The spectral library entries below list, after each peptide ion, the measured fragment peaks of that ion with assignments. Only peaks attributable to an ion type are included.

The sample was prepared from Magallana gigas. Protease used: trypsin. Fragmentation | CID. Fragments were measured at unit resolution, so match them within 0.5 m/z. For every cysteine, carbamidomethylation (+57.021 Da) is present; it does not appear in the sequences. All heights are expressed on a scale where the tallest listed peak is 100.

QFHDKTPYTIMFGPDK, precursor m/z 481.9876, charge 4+
(282.33,15) "y5++"
(347.79,29) "y6++"
(396.06,9) "b3-NH3"
(411.41,20) "b10+++"
(416.26,27) "y4"
(417.29,7) "y4 isotope"
(445.87,9) "y8-H2O++"
(455.01,41) "y8++ or b11+++"
(523.00,15) "b13+++"
(550.89,19) "b9-H2O++ or y14+++"
(559.86,31) "b9++"
(563.25,60) "y5"
(564.26,15) "y5 isotope"
(607.52,35) "b10-H2O++"
(616.47,100) "b10++"
(673.03,17) "b11-H2O++"
(682.04,55) "b11++"
(694.30,32) "y6"
(695.34,9) "y6 isotope"
Conf.: 0.99